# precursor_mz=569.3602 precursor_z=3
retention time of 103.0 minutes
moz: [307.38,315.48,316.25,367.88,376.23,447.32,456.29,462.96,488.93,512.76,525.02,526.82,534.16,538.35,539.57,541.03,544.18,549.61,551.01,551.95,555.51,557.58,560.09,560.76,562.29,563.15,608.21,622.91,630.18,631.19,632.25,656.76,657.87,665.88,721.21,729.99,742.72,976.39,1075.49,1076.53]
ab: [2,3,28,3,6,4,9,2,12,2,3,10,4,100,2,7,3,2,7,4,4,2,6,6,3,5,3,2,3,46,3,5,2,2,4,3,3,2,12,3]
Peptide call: (tmt)-FYLPILVPSAK(tmt)
ID confidence: 99%
Mass error: +0.2 ppm
Cleavages seen: 5 of 10
From protein: Glycosyltransferase 8 domain-containing protein 1 (Glt8d1, Q6NSU3)
Taxon: Mus musculus
Marked peaks: 316.25 = y4^2+; 376.23 = y1; 447.32 = y2; 488.93 = b6^2+; 534.16 = y3; 538.35 = b7^2+; 631.19 = y4; 632.25 = y4 iso1; 976.39 = b6; 1075.49 = b7; 1076.53 = b7 iso1

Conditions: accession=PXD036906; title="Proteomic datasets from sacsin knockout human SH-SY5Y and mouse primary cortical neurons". The sample was taken from Mus musculus. Proteolysis: trypsin. Peptides were fragmented with CID. Low-resolution MS/MS; allow 0.5 m/z on fragment masses.